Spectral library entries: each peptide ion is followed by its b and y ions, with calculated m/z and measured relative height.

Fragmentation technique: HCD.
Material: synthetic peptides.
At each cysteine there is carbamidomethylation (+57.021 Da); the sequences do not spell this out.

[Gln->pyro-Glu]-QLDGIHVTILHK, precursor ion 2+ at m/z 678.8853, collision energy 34
147.113:66.0% [y1]
225.123:15.0% [b2]
284.172:95.0% [y2]
340.150:5.0% [b3]
397.172:43.0% [b4]
397.256:26.0% [y3]
424.261:61.0% [y7(2+)]
509.314:34.0% [y9(2+)]
510.256:6.0% [b5]
510.340:8.0% [y4]
566.827:29.0% [y10(2+)]
605.833:10.0% [b11(2+)]
611.388:51.0% [y5]
647.315:100.0% [b6]
710.456:40.0% [y6]
746.383:66.0% [b7]
847.431:41.0% [b8]
960.515:46.0% [b9]
1073.599:89.0% [b10]
1210.658:7.0% [b11]

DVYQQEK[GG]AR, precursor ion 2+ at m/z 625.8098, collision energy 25
175.119:8.0% [y1]
215.103:18.0% [b2]
246.156:10.0% [y2]
378.166:12.0% [b3]
437.230:11.0% [y6(2+)]
488.294:11.0% [y3]
506.225:7.0% [b4]
518.762:100.0% [y7(2+)]
568.296:6.0% [y8(2+)]
617.337:32.0% [y4]
634.283:6.0% [b5]
745.395:56.0% [y5]
763.326:5.0% [b6]
873.454:37.0% [y6]
1005.464:4.0% [b7]
1036.517:27.0% [y7]
1076.501:4.0% [b8]

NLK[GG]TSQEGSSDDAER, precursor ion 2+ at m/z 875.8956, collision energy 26
175.119:7.0% [y1]
228.134:5.0% [b2]
304.162:4.0% [y2]
375.199:9.0% [y3]
470.272:69.0% [b3]
490.226:10.0% [y4]
571.320:18.0% [b4]
658.352:7.0% [b5]
692.285:11.0% [y6]
762.332:83.0% [y13(2+)]
779.317:11.0% [y7]
786.410:10.0% [b6]
818.874:39.0% [y14(2+)]
836.338:43.0% [y8]
915.453:17.0% [b7]
965.381:33.0% [y9]
1059.506:4.0% [b9]
1093.439:18.0% [y10]
1180.471:54.0% [y11]
1261.566:3.0% [b11]
1281.519:100.0% [y12]
1376.592:3.0% [b12]
1523.657:11.0% [y13]
1576.672:3.0% [b14]

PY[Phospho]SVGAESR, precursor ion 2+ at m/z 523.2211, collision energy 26
175.119:8.0% [y1]
262.151:75.0% [y2]
341.090:74.0% [b2]
391.194:9.0% [y3]
428.122:32.0% [b3]
462.231:10.0% [y4]
519.252:71.0% [y5]
527.190:31.0% [b4]
584.212:5.0% [b5]
618.321:25.0% [y6]
655.249:8.0% [b6]
705.353:100.0% [y7]
784.291:34.0% [b7]
948.382:48.0% [y8]

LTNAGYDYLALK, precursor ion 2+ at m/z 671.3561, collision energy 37
147.113:59.0% [y1]
215.139:56.0% [b2]
260.197:57.0% [y2]
329.182:24.0% [b3]
331.234:100.0% [y3]
400.219:6.0% [b4]
443.239:2.0% [y7(2+)]
444.318:56.0% [y4]
457.241:1.0% [b5]
607.381:64.0% [y5]
722.408:49.0% [y6]
885.472:26.0% [y7]
942.493:77.0% [y8]
1013.530:34.0% [y9]
1127.573:24.0% [y10]
1228.621:8.0% [y11]

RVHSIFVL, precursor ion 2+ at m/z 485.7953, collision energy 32
132.102:16.0% [y1]
231.170:16.0% [y2]
240.638:18.0% [b4(2+)]
256.177:2.0% [b2]
297.180:49.0% [b5(2+)]
370.714:44.0% [b6(2+)]
393.236:10.0% [b3]
407.745:4.0% [y7(2+)]
420.248:3.0% [b7(2+)]
480.268:30.0% [b4]
593.352:86.0% [b5]
740.420:100.0% [b6]
839.489:16.0% [b7]

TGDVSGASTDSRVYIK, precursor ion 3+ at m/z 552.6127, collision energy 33
147.113:22.0% [y1]
159.076:29.0% [b2]
260.197:10.0% [y2]
274.103:85.0% [b3]
373.172:4.0% [b4]
383.235:8.0% [y6(2+)]
423.260:4.0% [y3]
460.204:2.0% [b5]
491.272:3.0% [y8(2+)]
522.329:2.0% [y4]
534.788:13.0% [y9(2+)]
570.306:10.0% [y10(2+)]
598.817:37.0% [y11(2+)]
642.333:100.0% [y12(2+)]
691.867:23.0% [y13(2+)]
749.381:19.0% [y14(2+)]
765.462:10.0% [y6]
777.892:17.0% [y15(2+)]
880.489:5.0% [y7]
981.536:6.0% [y8]
1068.568:12.0% [y9]
1139.605:2.0% [y10]
1196.627:4.0% [y11]
1283.659:4.0% [y12]

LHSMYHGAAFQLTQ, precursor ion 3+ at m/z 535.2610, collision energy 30
147.076:99.0% [y1]
248.124:54.0% [y2]
251.150:50.0% [b2]
338.182:5.0% [b3]
361.208:3.0% [y3]
385.176:3.0% [b6(2+)]
413.687:5.0% [b7(2+)]
449.205:13.0% [b8(2+)]
469.223:2.0% [b4]
484.724:50.0% [b9(2+)]
558.258:41.0% [b10(2+)]
622.287:100.0% [b11(2+)]
632.286:4.0% [b5]
678.830:13.0% [b12(2+)]
769.345:4.0% [b6]
826.366:1.0% [b7]
897.404:4.0% [b8]
968.441:9.0% [b9]
1115.509:14.0% [b10]
1243.568:9.0% [b11]

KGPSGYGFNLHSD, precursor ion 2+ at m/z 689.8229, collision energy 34
134.045:3.0% [y1]
186.124:10.0% [b2]
221.077:12.0% [y2]
283.176:1.0% [b3]
358.136:100.0% [y3]
370.208:4.0% [b4]
397.695:1.0% [b8(2+)]
427.230:4.0% [b5]
454.717:9.0% [b9(2+)]
471.220:10.0% [y4]
511.259:4.0% [b10(2+)]
579.788:23.0% [b11(2+)]
585.263:8.0% [y5]
590.293:12.0% [b6]
597.265:14.0% [y11(2+)]
623.304:16.0% [b12(2+)]
625.775:3.0% [y12(2+)]
647.315:12.0% [b7]
732.331:5.0% [y6]
789.353:16.0% [y7]
794.383:15.0% [b8]
908.426:39.0% [b9]
952.416:4.0% [y8]
1009.437:9.0% [y9]
1021.510:66.0% [b10]
1096.469:10.0% [y10]
1158.569:2.0% [b11]
1193.522:4.0% [y11]
1250.544:7.0% [y12]

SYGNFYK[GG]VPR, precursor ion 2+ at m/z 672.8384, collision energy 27
175.119:8.0% [y1]
251.103:27.0% [b2]
272.172:76.0% [y2]
308.124:14.0% [b3]
371.240:39.0% [y3]
388.724:3.0% [y5(2+)]
422.167:13.0% [b4]
462.259:12.0% [y6(2+)]
519.280:9.0% [y7(2+)]
547.791:28.0% [y8(2+)]
569.235:16.0% [b5]
613.378:58.0% [y4]
629.322:11.0% [y9(2+)]
732.299:4.0% [b6]
776.441:100.0% [y5]
923.510:57.0% [y6]
974.437:8.0% [b7]
1037.553:22.0% [y7]
1073.505:12.0% [b8]
1094.574:87.0% [y8]
1170.558:1.0% [b9]

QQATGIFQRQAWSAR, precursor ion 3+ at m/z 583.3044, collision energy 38
175.119:40.0% [y1]
246.156:5.0% [y2]
257.124:6.0% [b2]
328.162:3.0% [b3]
333.188:12.0% [y3]
437.736:8.0% [y7(2+)]
501.765:10.0% [y8(2+)]
519.267:16.0% [y4]
575.299:54.0% [y9(2+)]
590.305:15.0% [y5]
599.315:2.0% [b6]
631.841:16.0% [y10(2+)]
660.352:77.0% [y11(2+)]
710.876:62.0% [y12(2+)]
718.363:18.0% [y6]
746.383:100.0% [b7]
751.879:2.0% [b13(2+)]
787.397:2.0% [b14(2+)]
810.424:11.0% [y14(2+)]
874.464:4.0% [y7]

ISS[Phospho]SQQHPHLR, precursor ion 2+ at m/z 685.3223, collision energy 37
175.119:15.0% [y1]
201.123:3.0% [b2]
288.203:7.0% [y2]
330.190:3.0% [y5(2+)]
425.262:6.0% [y3]
501.765:8.0% [y8(2+)]
522.315:100.0% [y4]
659.374:29.0% [y5]
787.432:21.0% [y6]
915.491:8.0% [y7]
1002.523:18.0% [y8]

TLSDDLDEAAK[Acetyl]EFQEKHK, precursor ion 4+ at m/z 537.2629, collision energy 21
147.113:2.0% [y1]
215.139:21.0% [b2]
284.172:2.0% [y2]
372.533:2.0% [y8(3+)]
396.212:7.0% [y9(3+)]
419.891:11.0% [y10(3+)]
462.905:7.0% [y11(3+)]
473.243:7.0% [y7(2+)]
501.248:18.0% [y12(3+)]
532.225:38.0% [b5]
558.296:29.0% [y8(2+)]
593.814:74.0% [y9(2+)]
629.333:100.0% [y10(2+)]
644.638:58.0% [y16(3+)]
645.309:26.0% [b6]
693.854:64.0% [y11(2+)]
751.368:63.0% [y12(2+)]
760.336:21.0% [b7]
807.910:5.0% [y13(2+)]
865.423:23.0% [y14(2+)]
889.379:13.0% [b8]
945.479:2.0% [y7]